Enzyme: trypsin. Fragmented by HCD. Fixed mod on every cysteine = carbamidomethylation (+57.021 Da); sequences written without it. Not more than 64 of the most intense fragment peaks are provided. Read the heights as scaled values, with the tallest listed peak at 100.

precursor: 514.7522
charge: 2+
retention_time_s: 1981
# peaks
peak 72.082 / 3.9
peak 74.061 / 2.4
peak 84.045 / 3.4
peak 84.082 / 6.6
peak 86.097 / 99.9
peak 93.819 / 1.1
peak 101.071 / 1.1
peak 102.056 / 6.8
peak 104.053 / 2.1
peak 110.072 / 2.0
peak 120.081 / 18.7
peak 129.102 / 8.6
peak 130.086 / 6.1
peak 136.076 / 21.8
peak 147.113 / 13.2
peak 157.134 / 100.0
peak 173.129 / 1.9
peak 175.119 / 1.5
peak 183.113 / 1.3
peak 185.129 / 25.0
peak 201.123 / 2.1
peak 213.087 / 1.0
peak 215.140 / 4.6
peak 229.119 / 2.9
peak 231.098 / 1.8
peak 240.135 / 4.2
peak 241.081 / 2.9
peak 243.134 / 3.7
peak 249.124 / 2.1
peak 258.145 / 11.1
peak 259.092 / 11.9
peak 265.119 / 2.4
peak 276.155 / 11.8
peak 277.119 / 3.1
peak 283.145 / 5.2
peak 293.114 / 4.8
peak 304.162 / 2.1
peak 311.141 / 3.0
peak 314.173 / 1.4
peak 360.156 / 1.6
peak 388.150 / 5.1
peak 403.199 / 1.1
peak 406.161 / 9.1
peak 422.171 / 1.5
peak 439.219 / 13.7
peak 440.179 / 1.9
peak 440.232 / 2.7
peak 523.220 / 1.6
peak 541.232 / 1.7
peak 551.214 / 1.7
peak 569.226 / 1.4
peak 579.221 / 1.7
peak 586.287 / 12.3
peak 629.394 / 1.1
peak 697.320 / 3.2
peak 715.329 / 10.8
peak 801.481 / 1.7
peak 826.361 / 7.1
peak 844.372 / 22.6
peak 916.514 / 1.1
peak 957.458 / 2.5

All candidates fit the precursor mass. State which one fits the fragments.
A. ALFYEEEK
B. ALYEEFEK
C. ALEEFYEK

C
b and y ions matched in the spectrum: 5 for A, 5 for B and 9 for C.

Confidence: near certain
Fragment assignments: 147.113 (y1); 276.155 (y2); 439.219 (y3); 586.287 (y4); 715.329 (y5); 844.372 (y6); 957.458 (y7); 185.129 (b2); 314.173 (b3); 129.102 (y1-H2O); 130.086 (y1-NH3); 258.145 (y2-H2O); 697.320 (y5-H2O); 826.361 (y6-H2O); 157.134 (a2); 215.140 (int. LE-CO); 231.098 (int. EE-CO); 241.081 (int. EE-H2O); 243.134 (int. LE); 249.124 (int. EF-CO); 259.092 (int. EE); 265.119 (int. YE-CO); 277.119 (int. EF); 283.145 (int. FY-CO); 293.114 (int. YE); 311.141 (int. FY); 388.150 (int. EEF-H2O); 406.161 (int. EEF); 422.171 (int. EFY-H2O); 440.179 (int. EFY); 569.226 (int. EEFY); 84.045 (imm E-H2O); 84.082 (imm K-NH3); 86.097 (imm L/I); 102.056 (imm E); 120.081 (imm F); 136.076 (imm Y)